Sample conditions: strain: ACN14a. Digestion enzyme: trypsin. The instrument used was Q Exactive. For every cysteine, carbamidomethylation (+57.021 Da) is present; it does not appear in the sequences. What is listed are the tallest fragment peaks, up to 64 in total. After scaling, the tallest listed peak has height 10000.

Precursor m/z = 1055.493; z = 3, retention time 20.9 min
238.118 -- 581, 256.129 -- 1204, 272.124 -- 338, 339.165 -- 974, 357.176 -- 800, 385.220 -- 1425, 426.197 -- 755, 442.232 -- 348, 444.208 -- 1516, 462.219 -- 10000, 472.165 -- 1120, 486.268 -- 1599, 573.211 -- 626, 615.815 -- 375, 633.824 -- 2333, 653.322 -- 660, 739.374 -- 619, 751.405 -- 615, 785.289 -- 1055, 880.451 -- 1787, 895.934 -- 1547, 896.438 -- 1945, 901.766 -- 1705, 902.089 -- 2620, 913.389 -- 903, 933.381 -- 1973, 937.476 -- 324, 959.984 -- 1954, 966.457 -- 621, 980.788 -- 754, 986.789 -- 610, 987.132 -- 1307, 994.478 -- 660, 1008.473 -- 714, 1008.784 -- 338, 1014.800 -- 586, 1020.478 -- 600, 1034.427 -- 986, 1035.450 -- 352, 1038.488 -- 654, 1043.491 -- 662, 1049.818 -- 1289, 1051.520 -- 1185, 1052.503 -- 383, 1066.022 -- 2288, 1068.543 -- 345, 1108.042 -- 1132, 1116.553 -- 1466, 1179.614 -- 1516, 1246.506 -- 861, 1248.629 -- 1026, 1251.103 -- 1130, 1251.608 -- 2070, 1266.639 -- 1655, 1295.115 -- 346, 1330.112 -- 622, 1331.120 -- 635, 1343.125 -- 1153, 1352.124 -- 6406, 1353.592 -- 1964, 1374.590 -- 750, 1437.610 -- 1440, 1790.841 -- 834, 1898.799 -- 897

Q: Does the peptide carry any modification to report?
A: Modifications to report: none.

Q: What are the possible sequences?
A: LRDTPPAEGGGKSPGGPTDKPDTPGDSDPGTTS
Certainty: 99%

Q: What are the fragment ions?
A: 462.219 is y5, 933.381 is y10, 1034.427 is y11, 1246.506 is y13, 1374.590 is y14, 1898.799 is y20, 385.220 is b3, 486.268 is b4, 751.405 is b7, 880.451 is b8, 937.476 is b9, 1051.520 is b11, 1179.614 is b12, 1266.639 is b13, 633.824 is b13 2+, 739.374 is b16 2+, 1790.841 is b19, 895.934 is b19 2+, 959.984 is b20 2+, 1066.022 is b22 2+, 1116.553 is b23 2+, 1251.103 is b26 2+, 1352.124 is b28 2+, 444.208 is y5-H2O, 1248.629 is b13-H2O, 1108.042 is b23-NH3 2+, 1343.125 is b28-H2O 2+, 1049.818 is precursor-NH3 3+, 238.118 is int. GPT-H2O, 256.129 is int. GPT, 357.176 is int. PGTT, 442.232 is int. PTDK, 472.165 is int. PGDSD, 896.438 is b19 2+ iso1, 1251.608 is b26 2+ iso1

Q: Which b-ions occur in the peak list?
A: b3, b4, b7, b8, b9, b11, b12, b13, b16, b19, b20, b22, b23, b26 and b28.